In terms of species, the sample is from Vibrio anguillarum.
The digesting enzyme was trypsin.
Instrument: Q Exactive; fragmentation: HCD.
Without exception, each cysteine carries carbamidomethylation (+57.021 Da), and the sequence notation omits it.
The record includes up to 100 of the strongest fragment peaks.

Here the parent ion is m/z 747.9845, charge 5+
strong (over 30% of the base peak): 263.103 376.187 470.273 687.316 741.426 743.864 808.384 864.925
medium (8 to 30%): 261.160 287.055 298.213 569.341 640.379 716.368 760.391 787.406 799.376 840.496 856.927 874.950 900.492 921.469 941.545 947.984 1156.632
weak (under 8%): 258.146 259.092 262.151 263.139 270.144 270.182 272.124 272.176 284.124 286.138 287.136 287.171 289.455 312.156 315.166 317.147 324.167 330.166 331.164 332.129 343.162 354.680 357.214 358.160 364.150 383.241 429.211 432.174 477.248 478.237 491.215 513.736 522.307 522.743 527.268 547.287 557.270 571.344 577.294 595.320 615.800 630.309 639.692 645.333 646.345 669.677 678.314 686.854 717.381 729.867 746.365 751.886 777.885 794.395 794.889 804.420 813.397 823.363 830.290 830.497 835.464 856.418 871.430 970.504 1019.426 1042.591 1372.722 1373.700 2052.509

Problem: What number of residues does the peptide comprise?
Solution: Peptide length = 33 residues.

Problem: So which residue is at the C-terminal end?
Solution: Lysine [K].

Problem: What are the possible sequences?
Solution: KDYQSPSHTITDLELIFDLFDTNTTVTAVSHVK
Estimated confidence: high
Other candidates: none in contention

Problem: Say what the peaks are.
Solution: 808.38 b14(2+), 741.43 y7, 864.93 b15(2+), 376.19 internal-IFD, 470.27 y4, 687.32 b12(2+), 263.10 internal-FD, 743.86 b13(2+), 840.50 y8, 941.55 y9, 640.38 y6, 569.34 y5, 921.47 b16(2+), 261.16 internal-IF, 760.39 y14(2+), 799.38 b14-H2O(2+), 947.98 y17(2+), 1156.63 y11, 330.17 internal-ITD, 522.74 b9(2+), 324.17 internal-VSH, 686.85 y13(2+), 856.42 b15-NH3(2+), 1042.59 y10, 513.74 b9-H2O(2+), 678.31 b12-H2O(2+), 491.22 internal-DLFD, 364.15 internal-FDT, 383.24 y3, 432.17 internal-DTNT, 751.89 y14-NH3(2+), 358.16 internal-DLE, 258.15 internal-AVS, 317.15 internal-TNT, 312.16 internal-ITD-H2O, 272.12 internal-SPS